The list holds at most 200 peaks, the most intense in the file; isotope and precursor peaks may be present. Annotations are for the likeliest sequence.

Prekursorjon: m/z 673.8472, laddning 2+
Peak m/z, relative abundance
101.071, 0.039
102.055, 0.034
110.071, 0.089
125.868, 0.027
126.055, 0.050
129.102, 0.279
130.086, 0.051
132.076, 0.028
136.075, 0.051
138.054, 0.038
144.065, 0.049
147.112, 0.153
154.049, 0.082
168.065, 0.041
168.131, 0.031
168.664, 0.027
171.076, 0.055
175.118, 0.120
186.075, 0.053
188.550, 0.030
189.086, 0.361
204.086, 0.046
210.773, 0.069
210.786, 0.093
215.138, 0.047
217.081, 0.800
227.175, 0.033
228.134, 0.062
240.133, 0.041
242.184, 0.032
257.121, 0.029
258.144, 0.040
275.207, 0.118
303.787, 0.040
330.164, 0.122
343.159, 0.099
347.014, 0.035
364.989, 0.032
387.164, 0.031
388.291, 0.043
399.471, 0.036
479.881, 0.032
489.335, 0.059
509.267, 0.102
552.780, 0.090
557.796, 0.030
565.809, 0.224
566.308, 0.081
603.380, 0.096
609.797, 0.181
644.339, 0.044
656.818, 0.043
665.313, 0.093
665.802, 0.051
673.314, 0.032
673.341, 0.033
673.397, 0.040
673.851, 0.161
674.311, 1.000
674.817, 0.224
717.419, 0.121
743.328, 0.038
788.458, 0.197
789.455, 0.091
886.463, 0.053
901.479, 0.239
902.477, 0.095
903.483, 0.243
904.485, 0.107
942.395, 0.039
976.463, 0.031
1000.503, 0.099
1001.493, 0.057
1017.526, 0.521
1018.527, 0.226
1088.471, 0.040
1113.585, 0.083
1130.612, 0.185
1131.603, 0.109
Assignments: {"147.112": "y1", "275.207": "y2", "388.291": "y3", "489.335": "y4", "603.380": "y5", "717.419": "y6", "788.458": "y7", "903.483": "y8", "1017.526": "y9", "509.267": "y9 2+", "1130.612": "y10", "565.809": "y10 2+", "217.081": "b2", "330.164": "b3", "129.102": "y1-H2O", "130.086": "y1-NH3", "886.463": "y8-NH3", "1000.503": "y9-NH3", "1113.585": "y10-NH3", "189.086": "a2", "215.138": "internal TL", "228.134": "internal LN", "242.184": "internal LK", "343.159": "internal LND", "102.055": "E immonium", "566.308": "y10 2+ isotope", "789.455": "y7 isotope", "904.485": "y8 isotope", "1018.527": "y9 isotope"}
Best candidate: SELNDANNTLKK [99%]
Modified residues: none
Calculated mass: 1345.6838 Da
Intensity explained: 54%
Bonds covered: 10 of 11
Protein: GRIP and coiled-coil domain-containing protein 2-like (LOC116301995, A0A6P8IJG5)
Residues: 1666-1677

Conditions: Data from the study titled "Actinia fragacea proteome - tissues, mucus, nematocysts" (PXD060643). The sample derives from Actinia fragacea. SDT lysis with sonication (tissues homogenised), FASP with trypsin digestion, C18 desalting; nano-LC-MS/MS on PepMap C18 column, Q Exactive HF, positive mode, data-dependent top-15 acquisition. The sample: extract: SDT buffer protein extract, trypsin digest. Proteins were digested with trypsin. For these measurements the instrument was Q Exactive HF and fragmentation was done by HCD.